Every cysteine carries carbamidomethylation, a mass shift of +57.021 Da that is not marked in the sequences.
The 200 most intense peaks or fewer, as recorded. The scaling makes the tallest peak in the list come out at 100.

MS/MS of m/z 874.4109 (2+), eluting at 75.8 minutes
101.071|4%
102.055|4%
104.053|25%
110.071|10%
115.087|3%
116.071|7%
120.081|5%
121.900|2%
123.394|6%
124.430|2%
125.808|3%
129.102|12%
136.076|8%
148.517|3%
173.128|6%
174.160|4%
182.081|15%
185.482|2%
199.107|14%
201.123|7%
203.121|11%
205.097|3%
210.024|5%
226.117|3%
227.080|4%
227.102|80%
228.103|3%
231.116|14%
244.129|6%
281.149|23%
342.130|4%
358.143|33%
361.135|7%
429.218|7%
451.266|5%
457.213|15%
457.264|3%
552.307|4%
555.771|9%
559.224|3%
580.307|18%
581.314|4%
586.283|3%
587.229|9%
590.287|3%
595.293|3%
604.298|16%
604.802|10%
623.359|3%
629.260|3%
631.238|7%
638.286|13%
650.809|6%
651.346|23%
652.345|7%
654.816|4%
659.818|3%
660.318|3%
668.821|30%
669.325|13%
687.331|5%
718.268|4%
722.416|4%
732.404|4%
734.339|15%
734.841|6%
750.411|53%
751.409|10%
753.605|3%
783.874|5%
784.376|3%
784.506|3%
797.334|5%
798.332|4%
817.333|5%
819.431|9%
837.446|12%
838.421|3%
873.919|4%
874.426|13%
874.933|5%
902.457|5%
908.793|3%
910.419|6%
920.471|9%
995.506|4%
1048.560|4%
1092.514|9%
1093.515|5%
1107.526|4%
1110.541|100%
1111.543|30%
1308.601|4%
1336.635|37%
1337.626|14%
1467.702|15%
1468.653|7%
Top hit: TVLHEAVSTGDPEMVY
Confidence in the match: 0.99
Elemental formula: C76H118N18O27S | Precursor error: -3.5 ppm | Share of listed intensity explained: 74% | Bonds covered: 12 of 15 | Neutral mass: 1746.807 Da | Residues the ladder does not order: T1-V2, L3-H4, T9-G10
Peak assignments:
mz,ion
102.06,E immonium
104.05,M immonium
110.07,H immonium
136.08,Y immonium
173.13,a2
182.08,y1
199.11,int PE-CO
201.12,b2
203.12,int MV-CO
227.10,int PE
228.10,int PE iso1
231.12,int MV
281.15,y2
342.13,int DPE
358.14,int PEM
361.14,int STGD
451.27,b4
457.21,int PEMV
555.77,b11^2
580.31,b5
581.31,b5 iso1
595.29,b12-H2O^2
604.30,b12^2
604.80,b12^2 iso1
638.29,y5
651.35,b6
652.35,b6 iso1
659.82,b13-H2O^2
660.32,b13-H2O^2 iso1
668.82,b13^2
669.33,b13^2 iso1
722.42,a7
732.40,b7-H2O
734.34,b14^2
734.84,b14^2 iso1
750.41,b7
751.41,b7 iso1
783.87,b15^2
784.38,b15^2 iso1
819.43,b8-H2O
837.45,b8
920.47,b9-H2O
995.51,b10
1110.54,b11
1111.54,b11 iso1
1336.64,b13

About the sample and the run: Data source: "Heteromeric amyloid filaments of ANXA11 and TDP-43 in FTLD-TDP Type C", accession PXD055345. The sample was sourced from Homo sapiens. Proteins were subjected to digestion with chymotrypsin. Spectra from Q Exactive Plus, fragmentation method HCD.